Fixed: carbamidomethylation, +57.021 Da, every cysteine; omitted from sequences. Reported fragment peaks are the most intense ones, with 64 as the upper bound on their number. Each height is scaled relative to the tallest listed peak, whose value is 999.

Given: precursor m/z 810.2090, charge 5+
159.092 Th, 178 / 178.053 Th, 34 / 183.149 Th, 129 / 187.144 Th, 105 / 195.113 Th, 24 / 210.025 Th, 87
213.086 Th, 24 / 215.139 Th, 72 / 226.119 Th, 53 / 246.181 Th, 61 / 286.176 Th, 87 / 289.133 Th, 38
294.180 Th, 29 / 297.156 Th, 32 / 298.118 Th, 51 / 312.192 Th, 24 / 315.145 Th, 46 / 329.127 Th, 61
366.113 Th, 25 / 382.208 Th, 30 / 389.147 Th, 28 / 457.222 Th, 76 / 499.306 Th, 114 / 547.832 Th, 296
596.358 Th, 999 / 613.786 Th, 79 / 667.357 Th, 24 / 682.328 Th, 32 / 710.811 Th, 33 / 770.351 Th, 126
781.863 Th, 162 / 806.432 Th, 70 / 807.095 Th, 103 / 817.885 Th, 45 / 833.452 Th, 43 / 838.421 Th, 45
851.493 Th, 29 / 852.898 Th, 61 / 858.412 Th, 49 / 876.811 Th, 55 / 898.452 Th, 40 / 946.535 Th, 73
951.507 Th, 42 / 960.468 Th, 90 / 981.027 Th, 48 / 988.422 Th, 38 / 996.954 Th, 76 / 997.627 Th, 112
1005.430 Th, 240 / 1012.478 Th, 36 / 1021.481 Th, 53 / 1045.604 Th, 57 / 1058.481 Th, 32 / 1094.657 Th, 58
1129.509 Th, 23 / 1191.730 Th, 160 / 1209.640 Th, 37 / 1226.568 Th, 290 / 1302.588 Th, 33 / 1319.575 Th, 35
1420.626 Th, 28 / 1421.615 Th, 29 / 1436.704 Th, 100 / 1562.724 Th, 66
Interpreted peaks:
* 246.181 = y2
* 499.306 = y9 2+
* 1094.657 = y10
* 547.832 = y10 2+
* 596.358 = y11 2+
* 981.027 = y18 2+
* 806.432 = y22 3+
* 1005.430 = b9
* 1319.575 = b11
* 1420.626 = b12
* 710.811 = b12 2+
* 312.192 = b3-NH3
* 195.113 = int PP
* 213.086 = int DP
* 226.119 = int PQ
* 289.133 = int CK
* 315.145 = int WQ
* 329.127 = int PAC
* 382.208 = int PQGV
* 389.147 = int ICD
* 457.222 = int PACK
* 667.357 = int PLPACK
* 159.092 = W immonium
Sequence: KTVTCNDGEWQTPLPACKPQGVICDPPPKVENAIVK (0.90)
PTMs: only the fixed ones; Mass error: +0.6 ppm; Matched intensity: 47%; Cleavages seen: 9 of 35; Organism: Salmo salar

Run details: Source species: Salmo salar. Recorded for this sample: material: blood plasma. The proteins had been digested by trypsin. Instrument of acquisition: Q Exactive.